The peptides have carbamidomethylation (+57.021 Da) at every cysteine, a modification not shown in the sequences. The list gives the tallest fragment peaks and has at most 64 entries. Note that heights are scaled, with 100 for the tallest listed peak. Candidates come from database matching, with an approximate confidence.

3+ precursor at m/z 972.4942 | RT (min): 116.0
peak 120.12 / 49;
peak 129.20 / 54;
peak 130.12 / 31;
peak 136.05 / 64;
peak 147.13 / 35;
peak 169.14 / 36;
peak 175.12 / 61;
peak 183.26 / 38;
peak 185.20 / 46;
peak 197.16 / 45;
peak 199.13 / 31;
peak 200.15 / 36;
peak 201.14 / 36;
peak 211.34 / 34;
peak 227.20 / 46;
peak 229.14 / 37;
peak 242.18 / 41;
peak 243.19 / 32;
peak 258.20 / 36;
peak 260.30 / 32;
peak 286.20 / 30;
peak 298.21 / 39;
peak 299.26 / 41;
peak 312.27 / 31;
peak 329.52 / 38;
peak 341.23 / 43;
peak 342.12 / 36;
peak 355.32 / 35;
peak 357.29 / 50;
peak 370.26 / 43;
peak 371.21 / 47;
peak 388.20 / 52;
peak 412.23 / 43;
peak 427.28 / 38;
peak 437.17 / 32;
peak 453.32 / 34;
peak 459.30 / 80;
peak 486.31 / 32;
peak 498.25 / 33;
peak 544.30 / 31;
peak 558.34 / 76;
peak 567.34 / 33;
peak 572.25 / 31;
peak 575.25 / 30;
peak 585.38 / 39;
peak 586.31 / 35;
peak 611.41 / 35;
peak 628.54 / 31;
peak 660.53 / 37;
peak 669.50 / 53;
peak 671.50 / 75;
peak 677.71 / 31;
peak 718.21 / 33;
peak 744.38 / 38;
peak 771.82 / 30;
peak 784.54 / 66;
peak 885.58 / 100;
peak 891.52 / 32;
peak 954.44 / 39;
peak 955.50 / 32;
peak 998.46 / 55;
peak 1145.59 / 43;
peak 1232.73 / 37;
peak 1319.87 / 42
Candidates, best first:
  TTTGSGSM(ox)TGSNAADLQSSFLTLLVAQLK - 90%
Modifications: oxidation on M8 | Molecular formula: C123H207N33O46S | Monoisotopic mass: 2914.4594 Da | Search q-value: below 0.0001 | Neutral mass: 2914.461 Da | Order taken from the database: T1-Q17
Annotated peaks:
peak 120.12 / 49 immonium F;
peak 129.20 / 54 n/a;
peak 130.12 / 31 n/a;
peak 136.05 / 64 n/a;
peak 147.13 / 35 y1;
peak 169.14 / 36 n/a;
peak 175.12 / 61 a2;
peak 183.26 / 38 n/a;
peak 185.20 / 46 n/a;
peak 197.16 / 45 n/a;
peak 199.13 / 31 n/a;
peak 200.15 / 36 n/a;
peak 201.14 / 36 n/a;
peak 211.34 / 34 n/a;
peak 227.20 / 46 n/a;
peak 229.14 / 37 n/a;
peak 242.18 / 41 y2-H2O;
peak 243.19 / 32 n/a;
peak 258.20 / 36 n/a;
peak 260.30 / 32 y2;
peak 286.20 / 30 n/a;
peak 298.21 / 39 n/a;
peak 299.26 / 41 n/a;
peak 312.27 / 31 n/a;
peak 329.52 / 38 n/a;
peak 341.23 / 43 n/a;
peak 342.12 / 36 n/a;
peak 355.32 / 35 n/a;
peak 357.29 / 50 n/a;
peak 370.26 / 43 y3-H2O or b8++;
peak 371.21 / 47 n/a;
peak 388.20 / 52 y3;
peak 412.23 / 43 n/a;
peak 427.28 / 38 n/a;
peak 437.17 / 32 n/a;
peak 453.32 / 34 n/a;
peak 459.30 / 80 y4;
peak 486.31 / 32 n/a;
peak 498.25 / 33 n/a;
peak 544.30 / 31 n/a;
peak 558.34 / 76 y5;
peak 567.34 / 33 n/a;
peak 572.25 / 31 n/a;
peak 575.25 / 30 n/a;
peak 585.38 / 39 n/a;
peak 586.31 / 35 n/a;
peak 611.41 / 35 n/a;
peak 628.54 / 31 n/a;
peak 660.53 / 37 n/a;
peak 669.50 / 53 n/a;
peak 671.50 / 75 y6;
peak 677.71 / 31 n/a;
peak 718.21 / 33 n/a;
peak 744.38 / 38 n/a;
peak 771.82 / 30 n/a;
peak 784.54 / 66 y7;
peak 885.58 / 100 y8;
peak 891.52 / 32 n/a;
peak 954.44 / 39 n/a;
peak 955.50 / 32 n/a;
peak 998.46 / 55 y9;
peak 1145.59 / 43 y10;
peak 1232.73 / 37 y11;
peak 1319.87 / 42 y12

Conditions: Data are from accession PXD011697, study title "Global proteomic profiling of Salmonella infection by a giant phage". Conditions of this sample: organism: Salmonella enterica serovar Typhimurium; material: cells; medium: M9CA medium with glucose. Protein digestion was performed with trypsin. Data acquired on Orbitrap Fusion Lumos. Fragment m/z values are accurate only to about 0.5.